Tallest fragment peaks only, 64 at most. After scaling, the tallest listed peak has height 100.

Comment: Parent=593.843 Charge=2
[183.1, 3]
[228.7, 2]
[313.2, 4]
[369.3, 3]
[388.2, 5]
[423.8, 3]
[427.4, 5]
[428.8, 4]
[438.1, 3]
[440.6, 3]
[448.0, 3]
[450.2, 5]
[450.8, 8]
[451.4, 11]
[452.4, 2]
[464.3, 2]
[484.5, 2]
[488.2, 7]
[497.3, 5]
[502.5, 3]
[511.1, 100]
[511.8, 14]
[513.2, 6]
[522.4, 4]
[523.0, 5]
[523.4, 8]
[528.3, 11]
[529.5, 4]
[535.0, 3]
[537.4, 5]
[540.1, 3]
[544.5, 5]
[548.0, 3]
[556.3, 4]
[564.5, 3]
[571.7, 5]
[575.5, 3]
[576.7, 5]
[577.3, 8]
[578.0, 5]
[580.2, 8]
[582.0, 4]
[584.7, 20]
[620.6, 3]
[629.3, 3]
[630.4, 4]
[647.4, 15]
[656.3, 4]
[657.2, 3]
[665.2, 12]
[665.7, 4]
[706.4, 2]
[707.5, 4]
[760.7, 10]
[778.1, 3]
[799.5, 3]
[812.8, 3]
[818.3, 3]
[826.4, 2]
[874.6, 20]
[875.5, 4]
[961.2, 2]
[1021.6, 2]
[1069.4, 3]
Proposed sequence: (tmtpro)-QTLLNFF
Chance of being right: 90%
PTMs: a TMTpro tag on the N-terminus
Monoisotopic mass: 1185.6718 Da
Bonds covered: 4 of 6
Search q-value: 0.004
Source protein: Protein OSCP1 (Oscp1, Q8BHW2)
Species: Mus musculus
Precursor neutral mass: 1185.671 Da
Stretches of unproven order: Q1-L3
Explained peaks:
y2 313.2
y3 427.4
y4-NH3 523.4
prec-H2O^2 584.7
b3-NH3 630.4
b3 647.4
b4 760.7
b5 874.6
b5 M+1 875.5
b6 1021.6

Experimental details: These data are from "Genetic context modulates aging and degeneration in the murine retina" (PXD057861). The sample material stems from Mus musculus. Digest: trypsin. Instrument: Orbitrap Eclipse, CID. Fragment tolerance: 0.5 m/z.